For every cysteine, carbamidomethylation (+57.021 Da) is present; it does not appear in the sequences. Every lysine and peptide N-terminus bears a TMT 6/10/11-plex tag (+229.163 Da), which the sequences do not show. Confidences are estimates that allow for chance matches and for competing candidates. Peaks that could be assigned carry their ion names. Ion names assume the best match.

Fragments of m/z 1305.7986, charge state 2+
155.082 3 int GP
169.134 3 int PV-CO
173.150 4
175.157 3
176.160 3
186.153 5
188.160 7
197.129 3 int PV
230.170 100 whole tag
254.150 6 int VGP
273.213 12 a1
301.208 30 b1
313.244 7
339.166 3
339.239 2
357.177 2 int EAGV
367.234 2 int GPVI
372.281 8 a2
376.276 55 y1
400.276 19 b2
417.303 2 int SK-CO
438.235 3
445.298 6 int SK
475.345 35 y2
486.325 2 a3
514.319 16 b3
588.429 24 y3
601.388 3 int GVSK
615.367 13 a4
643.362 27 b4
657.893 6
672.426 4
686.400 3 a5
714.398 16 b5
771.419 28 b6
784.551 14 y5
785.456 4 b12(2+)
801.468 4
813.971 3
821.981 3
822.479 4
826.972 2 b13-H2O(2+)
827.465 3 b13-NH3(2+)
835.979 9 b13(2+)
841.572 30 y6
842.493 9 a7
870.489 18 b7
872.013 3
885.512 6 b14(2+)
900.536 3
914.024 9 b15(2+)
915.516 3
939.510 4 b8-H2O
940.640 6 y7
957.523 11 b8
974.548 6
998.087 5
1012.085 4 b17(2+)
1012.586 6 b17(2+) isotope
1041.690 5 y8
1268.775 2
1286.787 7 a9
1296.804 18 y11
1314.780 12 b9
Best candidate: AVNEAGVSKPSATVGPVIVK, very strong, 99%
PTMs: only the fixed ones
Precursor error: +3.9 ppm
Share of listed intensity explained: 88%
Bonds covered: 16 of 19
Organism: Mus musculus
Measured neutral mass: 2609.583 Da
Order taken from the database: P10-A12, P16-V17

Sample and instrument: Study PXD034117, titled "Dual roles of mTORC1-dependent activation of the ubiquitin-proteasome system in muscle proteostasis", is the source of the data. Sampled organism(s): Mus musculus. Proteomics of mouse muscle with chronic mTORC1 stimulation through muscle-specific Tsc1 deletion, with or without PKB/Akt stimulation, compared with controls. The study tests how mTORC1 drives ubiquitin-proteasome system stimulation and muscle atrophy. Experimental condition: material: skeletal muscle. The digesting enzyme was trypsin. Which instrument? Q Exactive HF.